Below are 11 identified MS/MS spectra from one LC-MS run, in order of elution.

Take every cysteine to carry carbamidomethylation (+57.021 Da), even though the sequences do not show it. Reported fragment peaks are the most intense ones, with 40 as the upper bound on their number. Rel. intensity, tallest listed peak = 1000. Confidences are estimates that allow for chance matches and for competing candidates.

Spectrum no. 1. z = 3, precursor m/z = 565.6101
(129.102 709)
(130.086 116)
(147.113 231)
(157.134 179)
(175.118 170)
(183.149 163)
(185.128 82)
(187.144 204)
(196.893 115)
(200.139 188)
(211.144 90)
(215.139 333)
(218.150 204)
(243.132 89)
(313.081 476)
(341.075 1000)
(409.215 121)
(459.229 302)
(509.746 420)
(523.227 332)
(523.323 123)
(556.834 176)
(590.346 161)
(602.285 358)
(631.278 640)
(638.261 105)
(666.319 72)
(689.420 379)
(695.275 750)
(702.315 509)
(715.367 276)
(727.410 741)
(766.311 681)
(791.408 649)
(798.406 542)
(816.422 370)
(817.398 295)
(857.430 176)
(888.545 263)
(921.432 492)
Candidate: KNSNTGITIAGDGM(+15.99)GSR
Conf.: 99%
Modifications: oxidation on M14 | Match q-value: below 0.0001 | Organism: Sordaria macrospora | Observed mass: 1693.808 Da
Fragment ions: 175.12 y1, 459.23 y5-CH4SO, 523.23 y5, 602.29 b6, 631.28 y7-CH4SO, 638.26 y6, 695.28 y7, 702.32 y8-CH4SO, 715.37 b7, 766.31 y8, 798.41 b8-H2O, 816.42 b8

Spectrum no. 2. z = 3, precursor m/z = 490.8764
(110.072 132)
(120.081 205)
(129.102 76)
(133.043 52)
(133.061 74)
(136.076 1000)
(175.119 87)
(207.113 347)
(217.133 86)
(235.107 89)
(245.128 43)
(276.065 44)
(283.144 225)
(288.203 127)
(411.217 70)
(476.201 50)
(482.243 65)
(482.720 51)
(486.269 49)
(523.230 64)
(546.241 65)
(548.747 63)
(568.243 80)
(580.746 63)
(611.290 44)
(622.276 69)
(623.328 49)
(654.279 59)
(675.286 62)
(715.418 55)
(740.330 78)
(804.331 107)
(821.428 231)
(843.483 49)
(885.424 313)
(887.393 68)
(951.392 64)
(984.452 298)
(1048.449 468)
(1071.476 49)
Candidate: YFDCPTHM(+15.99)VER
Conf.: 99%
Modifications: oxidation on M8 | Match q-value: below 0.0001 | Organism: Sordaria macrospora | Observed mass: 1469.607 Da
Fragment ions: 110.07 immonium H, 120.08 immonium F, 133.04 immonium C(cam), 136.08 immonium Y, 175.12 y1, 276.07 int. DC, 283.14 a2, 486.27 y4-CH4SO, 523.23 y8++, 548.75 y9-CH4SO++, 580.75 y9++, 622.28 y10-CH4SO++, 623.33 y5-CH4SO, 654.28 y10++, 821.43 y7-CH4SO, 885.42 y7

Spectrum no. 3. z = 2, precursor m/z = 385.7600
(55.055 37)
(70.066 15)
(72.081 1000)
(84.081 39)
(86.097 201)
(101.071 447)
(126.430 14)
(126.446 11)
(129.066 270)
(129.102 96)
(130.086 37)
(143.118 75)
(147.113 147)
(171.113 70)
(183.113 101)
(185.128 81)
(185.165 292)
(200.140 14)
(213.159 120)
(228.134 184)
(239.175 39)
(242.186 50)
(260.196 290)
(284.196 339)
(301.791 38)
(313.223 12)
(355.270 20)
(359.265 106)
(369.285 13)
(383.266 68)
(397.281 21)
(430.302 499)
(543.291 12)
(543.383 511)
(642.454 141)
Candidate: GAVIAVLK
Conf.: 99%
Modifications: none | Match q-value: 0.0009 | Organism: Sordaria macrospora | Observed mass: 769.505 Da
Fragment ions: 72.08 immonium V, 84.08 immonium K-NH3, 86.10 immonium L/I, 101.07 a2, 129.07 b2, 129.10 y1-H2O, 130.09 y1-NH3, 143.12 int. AV-CO, 147.11 y1, 171.11 int. AV, 185.13 int. IA, 185.17 int. VI-CO, 200.14 a3, 213.16 int. VI, 228.13 b3, 242.19 y2-H2O, 260.20 y2, 284.20 int. AVI, 359.27 y3, 383.27 int. VIAV, 397.28 int. IAVL, 430.30 y4, 543.38 y5, 642.45 y6

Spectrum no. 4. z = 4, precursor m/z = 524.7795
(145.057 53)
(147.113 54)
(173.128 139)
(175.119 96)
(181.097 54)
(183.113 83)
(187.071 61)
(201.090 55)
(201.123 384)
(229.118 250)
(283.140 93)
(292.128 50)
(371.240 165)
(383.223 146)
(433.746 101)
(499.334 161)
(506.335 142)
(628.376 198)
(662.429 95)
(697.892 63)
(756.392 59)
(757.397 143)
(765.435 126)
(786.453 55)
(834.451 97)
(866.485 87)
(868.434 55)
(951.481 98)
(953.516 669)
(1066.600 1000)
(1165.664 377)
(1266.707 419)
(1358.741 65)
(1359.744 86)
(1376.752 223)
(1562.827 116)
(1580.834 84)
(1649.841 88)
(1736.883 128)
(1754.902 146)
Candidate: IDLSSGEQTVLSTHEKPVR
Conf.: 99%
Modifications: none | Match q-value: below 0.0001 | Organism: Sordaria macrospora | Observed mass: 2095.089 Da
Fragment ions: 175.12 y1, 187.07 int. GE, 201.12 a2, 229.12 b2, 371.24 y3, 383.22 y6++, 433.75 y7++, 499.33 y4, 628.38 y5, 697.89 y12++, 765.44 y6, 866.49 y7, 953.52 y8, 1066.60 y9, 1165.66 y10, 1266.71 y11, 1376.75 y12-H2O, 1562.83 y14-H2O, 1580.83 y14, 1736.88 y16-H2O, 1754.90 y16

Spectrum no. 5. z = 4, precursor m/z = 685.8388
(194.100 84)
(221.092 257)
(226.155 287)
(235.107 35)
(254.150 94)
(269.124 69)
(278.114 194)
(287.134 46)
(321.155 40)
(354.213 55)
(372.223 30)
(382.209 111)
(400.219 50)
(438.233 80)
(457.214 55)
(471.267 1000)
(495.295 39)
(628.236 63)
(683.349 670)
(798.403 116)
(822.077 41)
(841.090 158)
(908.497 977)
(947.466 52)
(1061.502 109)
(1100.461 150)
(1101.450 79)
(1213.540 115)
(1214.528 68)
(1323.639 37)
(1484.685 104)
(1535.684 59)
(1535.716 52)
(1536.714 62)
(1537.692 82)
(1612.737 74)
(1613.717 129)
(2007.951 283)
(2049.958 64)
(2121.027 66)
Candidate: GYGAGTIIGGTKEPDNWDPKPDPQAR
Conf.: 90%
Modifications: none | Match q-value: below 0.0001 | Organism: Sordaria macrospora | Observed mass: 2739.326 Da
Fragment ions: 221.09 b2, 226.16 int. PK, 278.11 b3, 287.13 int. GAGT, 438.23 int. DPKP, 471.27 y4, 628.24 int. PDNWD, 683.35 y6, 908.50 y8, 947.47 y16++, 1323.64 y11, 1535.72 y13, 1536.71 y13 M+1, 2007.95 y18, 2121.03 y19

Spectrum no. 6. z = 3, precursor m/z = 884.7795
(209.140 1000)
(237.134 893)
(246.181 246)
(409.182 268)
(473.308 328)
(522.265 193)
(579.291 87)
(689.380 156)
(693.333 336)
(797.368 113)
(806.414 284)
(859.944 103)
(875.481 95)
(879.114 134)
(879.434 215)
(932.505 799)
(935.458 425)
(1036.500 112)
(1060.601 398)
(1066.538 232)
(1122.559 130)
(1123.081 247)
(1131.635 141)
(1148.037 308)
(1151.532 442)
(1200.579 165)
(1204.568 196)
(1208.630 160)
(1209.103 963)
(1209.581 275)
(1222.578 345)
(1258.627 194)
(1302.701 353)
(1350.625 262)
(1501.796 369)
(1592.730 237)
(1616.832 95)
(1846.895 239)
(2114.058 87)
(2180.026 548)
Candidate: HVGDLGNLETDAQGNAKGSVTDNLVK
Conf.: 99%
Modifications: none | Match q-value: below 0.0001 | Organism: Sordaria macrospora | Observed mass: 2651.317 Da
Fragment ions: 209.14 a2, 237.13 b2, 246.18 y2, 409.18 b4, 473.31 y4, 522.27 b5, 579.29 b6, 689.38 y6, 693.33 b7, 806.41 b8, 875.48 y8, 932.51 y9, 935.46 b9, 1036.50 b10, 1060.60 y10, 1131.64 y11, 1151.53 b11, 1204.57 b12-H2O, 1222.58 b12, 1302.70 y13, 1350.63 b13, 1501.80 y15, 1592.73 b16, 1616.83 y16, 1846.90 y18, 2180.03 b22

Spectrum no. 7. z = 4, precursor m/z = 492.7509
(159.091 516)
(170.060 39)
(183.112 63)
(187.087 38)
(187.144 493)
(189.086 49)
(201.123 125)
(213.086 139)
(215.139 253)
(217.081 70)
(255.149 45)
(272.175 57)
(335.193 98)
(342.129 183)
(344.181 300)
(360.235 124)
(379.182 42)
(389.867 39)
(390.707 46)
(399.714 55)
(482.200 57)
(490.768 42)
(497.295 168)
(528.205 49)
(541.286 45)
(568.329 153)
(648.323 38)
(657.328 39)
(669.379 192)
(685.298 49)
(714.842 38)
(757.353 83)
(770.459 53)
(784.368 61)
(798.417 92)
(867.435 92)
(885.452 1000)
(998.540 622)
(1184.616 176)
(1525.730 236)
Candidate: TLEVPDEWLSETAHGRK
Conf.: 99%
Modifications: none | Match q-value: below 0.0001 | Organism: Sordaria macrospora | Observed mass: 1966.974 Da
Fragment ions: 159.09 immonium W, 183.11 int. LS-H2O, 187.14 a2, 189.09 int. SE-CO, 201.12 int. LS, 213.09 int. PD, 215.14 b2, 217.08 int. SE, 335.19 y6++, 342.13 int. PDE, 344.18 b3, 360.24 y3, 390.71 y7-H2O++, 399.71 y7++, 490.77 y9-H2O++, 497.30 y4, 528.21 int. PDEW, 568.33 y5, 648.32 y11-H2O++, 657.33 y11++, 669.38 y6, 714.84 y12++, 784.37 b7, 798.42 y7, 867.44 y8-H2O, 885.45 y8, 998.54 y9, 1184.62 y10, 1525.73 y13

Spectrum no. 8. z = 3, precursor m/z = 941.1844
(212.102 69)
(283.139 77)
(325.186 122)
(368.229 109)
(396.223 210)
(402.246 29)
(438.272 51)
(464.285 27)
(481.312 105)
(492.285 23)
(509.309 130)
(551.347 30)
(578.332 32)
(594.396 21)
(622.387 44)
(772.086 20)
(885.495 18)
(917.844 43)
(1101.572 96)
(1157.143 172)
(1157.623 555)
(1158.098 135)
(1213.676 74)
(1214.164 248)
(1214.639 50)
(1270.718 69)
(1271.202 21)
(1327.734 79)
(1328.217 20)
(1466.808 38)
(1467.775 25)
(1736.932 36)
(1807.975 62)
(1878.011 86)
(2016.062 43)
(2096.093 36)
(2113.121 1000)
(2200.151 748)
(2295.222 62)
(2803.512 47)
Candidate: APNLILSPHAAGGRPQGAEQLIVENLR
Conf.: 90%
Modifications: none | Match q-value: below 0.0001 | Organism: Sordaria macrospora | Observed mass: 2820.531 Da
Fragment ions: 212.10 int. PN, 283.14 b3, 325.19 int. PNL, 368.23 a4, 396.22 b4, 402.25 y3, 438.27 int. PNLI, 481.31 a5, 492.29 b5-NH3, 509.31 b5, 594.40 a6, 622.39 b6, 1213.68 y23++, 1466.81 y13, 1736.93 y16, 1807.98 y17, 2016.06 y19, 2096.09 y20-NH3, 2113.12 y20, 2200.15 y21, 2295.22 y22-H2O

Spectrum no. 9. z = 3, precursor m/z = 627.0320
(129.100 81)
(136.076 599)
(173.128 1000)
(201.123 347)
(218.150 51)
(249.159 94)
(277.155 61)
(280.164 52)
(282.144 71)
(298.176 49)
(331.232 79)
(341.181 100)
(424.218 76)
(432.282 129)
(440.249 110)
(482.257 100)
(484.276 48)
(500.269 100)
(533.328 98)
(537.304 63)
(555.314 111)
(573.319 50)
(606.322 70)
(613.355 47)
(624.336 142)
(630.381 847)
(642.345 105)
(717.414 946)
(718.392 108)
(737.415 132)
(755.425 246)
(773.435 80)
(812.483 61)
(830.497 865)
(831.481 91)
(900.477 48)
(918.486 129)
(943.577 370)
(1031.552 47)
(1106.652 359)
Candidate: TVSGLTTLYLLSPTTLAK
Conf.: 99%
Modifications: none | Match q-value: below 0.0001 | Organism: Sordaria macrospora | Observed mass: 1878.074 Da
Fragment ions: 136.08 immonium Y, 173.13 a2, 201.12 b2, 218.15 y2, 249.16 int. LY-CO, 277.16 int. LY, 280.16 int. LSP-H2O, 298.18 int. LSP, 331.23 y3, 432.28 y4, 440.25 b5-H2O, 484.28 int. PTTLA, 533.33 y5, 613.36 y6-NH3, 630.38 y6, 642.35 b7-H2O, 717.41 y7, 755.43 b8-H2O, 773.44 b8, 812.48 y8-H2O, 830.50 y8, 918.49 b9-H2O, 943.58 y9, 1106.65 y10

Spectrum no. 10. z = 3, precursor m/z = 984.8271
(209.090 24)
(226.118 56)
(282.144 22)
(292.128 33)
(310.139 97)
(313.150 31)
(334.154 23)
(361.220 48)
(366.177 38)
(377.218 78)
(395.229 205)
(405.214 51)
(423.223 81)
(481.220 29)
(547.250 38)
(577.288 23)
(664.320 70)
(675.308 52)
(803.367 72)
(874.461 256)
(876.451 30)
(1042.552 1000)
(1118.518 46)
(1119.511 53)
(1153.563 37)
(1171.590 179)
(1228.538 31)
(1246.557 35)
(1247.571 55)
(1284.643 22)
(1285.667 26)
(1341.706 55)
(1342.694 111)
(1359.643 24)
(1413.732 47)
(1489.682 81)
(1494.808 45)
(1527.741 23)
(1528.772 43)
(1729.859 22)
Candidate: (-17.03)-QPTIPQSAYQQSLDAGLEPAPLSTDSVR
Conf.: 90%
Modifications: cyclisation to pyroglutamate on the N-terminus | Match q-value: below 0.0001 | Organism: Sordaria macrospora | Observed mass: 2951.459 Da
Fragment ions: 209.09 b2, 226.12 int. PQ, 282.14 a3, 292.13 b3-H2O, 310.14 b3, 313.15 int. PQS, 361.22 y3, 395.23 a4, 405.21 b4-H2O, 423.22 b4, 547.25 int. PQSAY, 577.29 y5, 664.32 y6, 675.31 int. PQSAYQ, 874.46 y8, 1042.55 y10, 1153.56 y11-H2O, 1171.59 y11, 1341.71 y13, 1527.74 y15

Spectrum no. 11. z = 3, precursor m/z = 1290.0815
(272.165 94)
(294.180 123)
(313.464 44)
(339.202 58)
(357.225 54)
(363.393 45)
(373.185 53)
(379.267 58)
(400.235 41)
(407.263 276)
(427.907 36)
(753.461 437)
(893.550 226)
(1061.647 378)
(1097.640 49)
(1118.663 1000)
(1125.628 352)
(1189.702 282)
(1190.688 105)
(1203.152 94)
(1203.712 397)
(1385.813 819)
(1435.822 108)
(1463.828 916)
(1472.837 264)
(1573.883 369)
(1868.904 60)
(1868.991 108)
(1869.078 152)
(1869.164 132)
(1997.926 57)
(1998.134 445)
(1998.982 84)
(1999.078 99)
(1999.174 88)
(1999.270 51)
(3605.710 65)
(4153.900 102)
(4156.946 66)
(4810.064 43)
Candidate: LSRPSLVPQFPLQPPVIPQSLTSPVAGPAPAVLLQPR
Conf.: 90%
Modifications: none | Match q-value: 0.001 | Organism: Sordaria macrospora | Observed mass: 3867.223 Da
Fragment ions: 294.18 int. PPV, 339.20 int. PLQ, 357.23 b3, 373.19 int. PQF, 400.24 y3, 407.26 int. PPVI, 753.46 b7, 893.55 y8, 1061.65 y10, 1097.64 y22-NH3++, 1118.66 y11, 1125.63 b10, 1189.70 y12, 1385.81 y14, 1463.83 b13, 1472.84 y15, 1573.88 y16, 1869.08 y36-H2O++

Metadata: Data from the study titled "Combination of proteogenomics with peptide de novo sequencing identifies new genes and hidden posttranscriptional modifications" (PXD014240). Material from Sordaria macrospora was analysed. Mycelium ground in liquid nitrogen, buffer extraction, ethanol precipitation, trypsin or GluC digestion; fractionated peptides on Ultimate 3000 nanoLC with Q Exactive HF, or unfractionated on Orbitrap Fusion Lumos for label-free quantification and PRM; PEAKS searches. Sample conditions: strain: R19027 (wild type); genotype: wild type; genome: PRJNA391581; material: mycelium; time: 7 days; medium: BMM liquid medium; method: trypsin digestion, pH 8. Cleaved with trypsin.